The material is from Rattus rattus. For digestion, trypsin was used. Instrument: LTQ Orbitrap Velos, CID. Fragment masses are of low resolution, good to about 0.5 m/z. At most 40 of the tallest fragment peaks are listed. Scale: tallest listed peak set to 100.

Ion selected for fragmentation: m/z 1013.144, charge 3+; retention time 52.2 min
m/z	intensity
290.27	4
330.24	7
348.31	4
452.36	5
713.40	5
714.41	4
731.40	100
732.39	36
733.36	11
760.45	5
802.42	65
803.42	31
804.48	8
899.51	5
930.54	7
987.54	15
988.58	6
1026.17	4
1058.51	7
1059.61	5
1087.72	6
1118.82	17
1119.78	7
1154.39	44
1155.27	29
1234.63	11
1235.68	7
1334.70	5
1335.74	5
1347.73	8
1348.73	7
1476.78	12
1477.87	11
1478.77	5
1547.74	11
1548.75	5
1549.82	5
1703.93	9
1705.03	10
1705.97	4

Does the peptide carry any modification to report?
The answer is yes: an iTRAQ 8-plex tag on the N-terminus and oxidation on M15.

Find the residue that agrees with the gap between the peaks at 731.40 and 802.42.
Measured gap 71.02 versus residue mass 71.04: a match to alanine (A).

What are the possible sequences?
[iTRAQ8plex]-FGQDFSTFLEAGVEM[Oxidation]AGQAPSQEDR 0.99

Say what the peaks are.
290.27 → y2
731.40 → y6
802.42 → y7
930.54 → y8
987.54 → y9
1058.51 → y10
1334.70 → y12
452.36 → b1
899.51 → b5
1087.72 → b7
1234.63 → b8
1347.73 → b9
1476.78 → b10
1547.74 → b11
1703.93 → b13
1026.17 → b16++
1118.82 → b18++
1154.39 → b19++
713.40 → y6-H2O
732.39 → y6 M+1
803.42 → y7 M+1
988.58 → y9 M+1
1235.68 → b8 M+1
1335.74 → y12 M+1
1348.73 → b9 M+1
1477.87 → b10 M+1
1548.75 → b11 M+1
1705.03 → b13 M+1

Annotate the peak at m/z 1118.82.
The signal at m/z 1118.82 is annotated b18++: the first 18 residues (FGQDFSTFLEAGVEMAGQ), charge 2+.

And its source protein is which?
Talin 1 (Tln1, G3V852, Rattus norvegicus), residues 1323 to 1347; it is shared, with other genes numbering 1.